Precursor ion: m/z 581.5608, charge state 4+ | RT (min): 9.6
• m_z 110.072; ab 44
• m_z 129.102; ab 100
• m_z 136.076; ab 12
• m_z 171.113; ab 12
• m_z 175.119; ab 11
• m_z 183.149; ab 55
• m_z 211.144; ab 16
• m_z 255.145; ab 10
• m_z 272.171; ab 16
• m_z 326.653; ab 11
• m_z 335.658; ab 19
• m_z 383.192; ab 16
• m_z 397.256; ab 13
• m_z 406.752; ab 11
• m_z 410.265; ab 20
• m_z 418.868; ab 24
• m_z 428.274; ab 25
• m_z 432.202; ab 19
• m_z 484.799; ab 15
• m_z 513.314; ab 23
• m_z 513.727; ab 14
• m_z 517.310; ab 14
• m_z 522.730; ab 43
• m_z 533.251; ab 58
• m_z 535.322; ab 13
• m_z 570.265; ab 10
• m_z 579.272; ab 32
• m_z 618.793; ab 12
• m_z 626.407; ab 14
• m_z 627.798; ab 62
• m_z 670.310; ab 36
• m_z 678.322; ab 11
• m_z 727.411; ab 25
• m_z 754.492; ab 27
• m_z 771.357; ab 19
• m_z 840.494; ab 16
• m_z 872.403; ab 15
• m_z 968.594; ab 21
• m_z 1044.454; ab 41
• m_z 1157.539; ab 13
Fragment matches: {"627.798": "y11 2+", "533.251": "y4", "183.149": "int PL-CO", "110.072": "imm(H)", "522.730": "y9 2+", "1044.454": "y9", "670.310": "y5", "579.272": "y10 2+", "727.411": "b6", "418.868": "y11 3+", "513.314": "int KRVE", "968.594": "b8", "432.202": "y3", "771.357": "y6", "335.658": "y5 2+", "272.171": "y2", "840.494": "b7", "211.144": "int PL", "383.192": "int PLGD", "484.799": "b8 2+", "872.403": "y7", "513.727": "y9-H2O 2+", "535.322": "b9 2+", "1157.539": "y10", "618.793": "y11-H2O 2+", "171.113": "int LG", "326.653": "y5-H2O 2+", "175.119": "y1", "678.322": "y12 2+", "570.265": "y10-H2O 2+", "255.145": "y2-NH3"}
Candidate: VDKRVELKTPLGDTTHTC[Carbamidomethyl]PR 0.99
PTMs: carbamidomethylation on C18
Elemental formula: C98H167N31O32S
Monoisotopic mass: 2322.2114 Da
Precursor mass error: +1.2 ppm
Cleavages seen: 13 of 19
Protein match: Immunoglobulin heavy constant gamma 3 (IGHG3, P01860)
Order taken from the database: V1-E6, G12-D13

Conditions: The analysed material came from Homo sapiens. The sample: material: peripheral blood mononuclear cell culture supernatant; treatment: untreated control; extract: secreted proteins; method: Q Exactive shotgun proteomics. Proteins were cut into peptides with trypsin. Precursors were fragmented using HCD.